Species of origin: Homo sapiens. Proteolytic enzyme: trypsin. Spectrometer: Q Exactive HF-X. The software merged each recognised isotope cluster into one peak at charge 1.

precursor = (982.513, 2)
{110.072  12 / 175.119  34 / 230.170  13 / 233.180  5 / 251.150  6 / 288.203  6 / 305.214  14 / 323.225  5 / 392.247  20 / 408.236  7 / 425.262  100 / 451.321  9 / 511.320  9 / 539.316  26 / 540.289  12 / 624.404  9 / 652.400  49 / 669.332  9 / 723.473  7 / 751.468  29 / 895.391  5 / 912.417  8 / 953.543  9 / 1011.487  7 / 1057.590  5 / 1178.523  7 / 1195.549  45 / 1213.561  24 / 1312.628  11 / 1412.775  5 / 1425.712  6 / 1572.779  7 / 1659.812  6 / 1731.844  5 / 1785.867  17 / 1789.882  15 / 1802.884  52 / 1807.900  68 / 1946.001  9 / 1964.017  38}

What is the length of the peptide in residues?
It contains 13 residues.

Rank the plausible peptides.
(+304.21)-SFLVW(+15.99)VNEEDHLR
Match confidence: 90%

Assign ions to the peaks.
425.262 = y3, 652.400 = b3, 1195.549 = y9-H2O, 1964.017 = prec, 175.119 = y1, 751.468 = b4, 539.316 = b2, 1213.561 = y9, 392.247 = b1, 305.214 = tag ion, 540.289 = y4, 110.072 = Imm-H, 1312.628 = y10, 953.543 = b5, 669.332 = y5, 624.404 = a3, 511.320 = a2, 912.417 = y7, 723.473 = a4, 1572.779 = y12, 408.236 = y3-NH3, 1011.487 = y8, 251.150 = HL internal, 1425.712 = y11, 1659.812 = b11-NH3, 288.203 = y2, 895.391 = y7-NH3